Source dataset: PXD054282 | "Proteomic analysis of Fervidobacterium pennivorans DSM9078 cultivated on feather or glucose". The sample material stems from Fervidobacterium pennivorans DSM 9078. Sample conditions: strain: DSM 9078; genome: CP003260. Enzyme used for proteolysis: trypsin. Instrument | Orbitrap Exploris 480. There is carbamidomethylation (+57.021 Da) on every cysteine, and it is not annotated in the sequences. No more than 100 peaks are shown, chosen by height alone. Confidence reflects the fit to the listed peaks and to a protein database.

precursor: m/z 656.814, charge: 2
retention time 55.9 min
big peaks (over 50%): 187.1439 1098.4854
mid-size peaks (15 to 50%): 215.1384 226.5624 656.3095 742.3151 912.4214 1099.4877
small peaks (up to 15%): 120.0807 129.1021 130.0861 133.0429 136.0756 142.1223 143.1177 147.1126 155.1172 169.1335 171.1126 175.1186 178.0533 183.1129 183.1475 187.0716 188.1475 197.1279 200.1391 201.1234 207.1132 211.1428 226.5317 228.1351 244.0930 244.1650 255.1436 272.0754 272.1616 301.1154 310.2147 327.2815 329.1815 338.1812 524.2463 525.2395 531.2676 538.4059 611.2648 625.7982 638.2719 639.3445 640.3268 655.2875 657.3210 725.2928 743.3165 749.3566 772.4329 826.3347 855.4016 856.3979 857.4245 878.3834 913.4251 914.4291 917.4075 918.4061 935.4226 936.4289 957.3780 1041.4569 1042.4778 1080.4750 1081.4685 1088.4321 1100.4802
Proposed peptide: TIGEGLSMGERY (99%)
Modifications: none
Theoretical neutral mass: 1311.6129 Da
Bonds covered: 7 of 11
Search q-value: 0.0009
Cleavage: one end was not made by the enzyme
Assignments: imm. Y (136.0756); int IG-CO (143.1177); int IG (171.1126); int LS-H2O (183.1129); int GE (187.0716); a2 (187.1439); a2 isotope (188.1475); b2-H2O (197.1279); int LS (201.1234); b2 (215.1384); int GEG (244.0930); a3 (244.1650); b3 (272.1616); y2 (338.1812); y4 (524.2463); b7-H2O (640.3268); y6-NH3 (725.2928); y6 (742.3151); y6 isotope (743.3165); y7 (855.4016); y7 isotope (856.3979); y8 (912.4214); y8 isotope (913.4251); y8 2nd isotope (914.4291); y9 (1041.4569); y10-H2O (1080.4750); y10 (1098.4854); y10 isotope (1099.4877)